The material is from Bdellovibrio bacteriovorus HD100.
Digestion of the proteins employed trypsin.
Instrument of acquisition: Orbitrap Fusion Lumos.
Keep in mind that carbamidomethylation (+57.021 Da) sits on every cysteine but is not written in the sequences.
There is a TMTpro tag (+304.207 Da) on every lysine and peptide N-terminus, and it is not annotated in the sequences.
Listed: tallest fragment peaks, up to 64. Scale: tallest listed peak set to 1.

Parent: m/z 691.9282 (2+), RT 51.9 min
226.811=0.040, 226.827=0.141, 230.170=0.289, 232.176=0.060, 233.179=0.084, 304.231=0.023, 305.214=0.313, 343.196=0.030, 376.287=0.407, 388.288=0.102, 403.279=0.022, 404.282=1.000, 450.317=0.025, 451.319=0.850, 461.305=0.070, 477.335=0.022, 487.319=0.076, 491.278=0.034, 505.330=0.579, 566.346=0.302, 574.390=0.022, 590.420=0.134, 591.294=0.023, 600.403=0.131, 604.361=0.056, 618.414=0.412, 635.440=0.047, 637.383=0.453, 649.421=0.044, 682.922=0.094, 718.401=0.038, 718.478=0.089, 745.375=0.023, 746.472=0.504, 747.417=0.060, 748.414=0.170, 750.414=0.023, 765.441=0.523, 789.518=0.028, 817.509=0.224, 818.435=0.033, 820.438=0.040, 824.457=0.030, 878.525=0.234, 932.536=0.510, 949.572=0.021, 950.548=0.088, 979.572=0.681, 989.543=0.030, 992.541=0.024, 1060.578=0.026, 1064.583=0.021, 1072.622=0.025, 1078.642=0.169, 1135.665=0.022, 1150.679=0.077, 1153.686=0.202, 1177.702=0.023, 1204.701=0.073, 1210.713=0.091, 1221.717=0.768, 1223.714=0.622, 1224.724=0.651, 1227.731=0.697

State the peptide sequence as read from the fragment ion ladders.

The precursor, m/z 691.9282 with charge state 2+, has neutral mass 1381.842 Da.

Stepping through the y ions from the C-terminus, beginning from water plus a proton (19.018):
y1 451.319: +432.301 = K(+304.21)
y2 566.346: +115.027 = D
y3 637.383: +71.037 = A
y4 765.441: +128.058 = Q
y5 878.525: +113.084 = L/I
y6 979.572: +101.047 = T
Subtract the last y ion from the whole peptide (MH+): 403.28 = V with the terminal +304.21

b ions: N-terminus first, starting mass one proton (1.007):
b1 404.282: +403.275 = V with the terminal +304.21
b2 505.330: +101.048 = T
b3 618.414: +113.084 = L/I
b4 746.472: +128.058 = Q
b5 817.509: +71.037 = A
b6 932.536: +115.027 = D
Step from the final b ion to the whole peptide (MH+ - H2O): 432.30 = K(+304.21)

Peptide match VTIQADK; calc. mass 1381.843 Da. Telling L from I takes more than these masses.

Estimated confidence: near certain
Ion assignments: cleaved tag = 305.214 | internal-TIQ = 343.196 | a1 = 376.287 | b1 = 404.282 | y1 = 451.319 | a2 = 477.335 | b2-H2O = 487.319 | b2 = 505.330 | y2 = 566.346 | a3 = 590.420 | b3-H2O = 600.403 | b3 = 618.414 | y3 = 637.383 | p-H2O 2+ = 682.922 | a4 = 718.478 | b4 = 746.472 | y4-NH3 = 748.414 | y4 = 765.441 | a5 = 789.518 | b5 = 817.509 | y5 = 878.525 | b6 = 932.536 | y6 = 979.572